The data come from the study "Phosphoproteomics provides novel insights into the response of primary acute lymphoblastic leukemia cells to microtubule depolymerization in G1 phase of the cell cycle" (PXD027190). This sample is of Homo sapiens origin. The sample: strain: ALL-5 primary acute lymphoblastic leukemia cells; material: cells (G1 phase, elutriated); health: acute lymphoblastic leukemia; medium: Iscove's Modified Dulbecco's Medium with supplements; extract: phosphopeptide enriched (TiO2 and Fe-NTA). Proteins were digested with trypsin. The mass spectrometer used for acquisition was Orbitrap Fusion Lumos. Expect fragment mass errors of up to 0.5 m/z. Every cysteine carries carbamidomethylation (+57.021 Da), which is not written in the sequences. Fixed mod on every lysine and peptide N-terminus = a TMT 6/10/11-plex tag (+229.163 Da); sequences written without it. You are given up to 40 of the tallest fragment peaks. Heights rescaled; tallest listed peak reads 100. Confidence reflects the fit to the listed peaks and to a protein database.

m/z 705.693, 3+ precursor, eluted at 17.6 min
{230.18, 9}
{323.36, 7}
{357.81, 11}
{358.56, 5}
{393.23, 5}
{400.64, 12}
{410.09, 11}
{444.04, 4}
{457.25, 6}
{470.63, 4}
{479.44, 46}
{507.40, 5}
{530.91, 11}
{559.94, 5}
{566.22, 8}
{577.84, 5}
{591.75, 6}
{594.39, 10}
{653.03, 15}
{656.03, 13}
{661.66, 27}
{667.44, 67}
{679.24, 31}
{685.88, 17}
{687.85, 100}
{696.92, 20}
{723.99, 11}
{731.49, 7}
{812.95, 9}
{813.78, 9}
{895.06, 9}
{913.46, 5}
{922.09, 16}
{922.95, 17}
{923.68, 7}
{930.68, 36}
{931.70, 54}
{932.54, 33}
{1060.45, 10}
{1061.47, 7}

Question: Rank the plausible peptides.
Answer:
1) YNSHSLENES[+79.9663]IKR (confidence 0.85)
2) YNSHS[+79.9663]LENESIKR (confidence 0.10)
These differ only in where the modification sits.

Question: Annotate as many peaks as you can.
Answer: 323.36 y_3^2+, 393.23 b_1, 410.09 b_5^2+, 479.44 a_2, 507.40 b_2, 530.91 b_7^2+, 594.39 b_3, 731.49 b_4, 913.46 b_6-18, 922.09 b_12-98^2+, 923.68 y_5-18, 931.70 b_6, 932.54 b_6 M+1, 1060.45 b_7, 1061.47 b_7 M+1

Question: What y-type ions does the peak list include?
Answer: y3.

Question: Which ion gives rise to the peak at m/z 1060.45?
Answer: m/z 1060.45, ion b_7, the first 7 residues (YNSHSLE), charge 1+.

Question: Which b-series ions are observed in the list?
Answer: b1, b2, b3, b4, b5, b6 and b7.